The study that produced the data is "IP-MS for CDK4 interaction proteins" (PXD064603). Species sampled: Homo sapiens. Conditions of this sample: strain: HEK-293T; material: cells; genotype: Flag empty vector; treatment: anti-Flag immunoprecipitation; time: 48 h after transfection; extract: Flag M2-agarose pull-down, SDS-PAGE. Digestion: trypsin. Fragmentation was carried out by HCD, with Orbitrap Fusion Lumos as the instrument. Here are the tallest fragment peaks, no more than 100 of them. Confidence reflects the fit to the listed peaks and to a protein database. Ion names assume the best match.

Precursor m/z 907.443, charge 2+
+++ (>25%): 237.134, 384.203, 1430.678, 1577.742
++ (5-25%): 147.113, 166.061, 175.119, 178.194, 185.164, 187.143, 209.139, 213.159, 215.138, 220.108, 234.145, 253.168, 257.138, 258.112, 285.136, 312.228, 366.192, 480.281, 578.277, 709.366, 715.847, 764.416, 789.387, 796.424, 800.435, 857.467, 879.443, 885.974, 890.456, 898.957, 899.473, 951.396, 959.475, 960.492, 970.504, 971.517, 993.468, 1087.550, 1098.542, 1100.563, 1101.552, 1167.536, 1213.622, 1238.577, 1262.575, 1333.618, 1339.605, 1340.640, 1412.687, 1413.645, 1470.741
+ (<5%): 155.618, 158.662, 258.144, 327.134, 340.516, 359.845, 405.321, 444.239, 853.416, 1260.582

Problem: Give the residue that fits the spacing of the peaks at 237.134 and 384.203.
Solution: The interval measures 147.069 and matches phenylalanine (F), residue mass 147.068.

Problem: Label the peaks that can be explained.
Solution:
mz,ion
147.11,y1
480.28,y4
796.42,y7
959.48,y8
1262.58,y11
1333.62,y12
1430.68,y13
715.85,y13(2+)
1577.74,y14
789.39,y14(2+)
237.13,b2
384.20,b3
1412.69,y13-H2O
1413.65,y13-NH3
366.19,b3-H2O
209.14,a2
257.14,internal HF-CO
285.14,internal HF

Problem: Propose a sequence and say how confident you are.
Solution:
1. VHFPASTDYSTQYGLK | 99%

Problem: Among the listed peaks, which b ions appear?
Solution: b2 and b3.

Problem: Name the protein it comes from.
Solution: Plakophilin-4 (PKP4, Q99569), residues 1148 to 1163.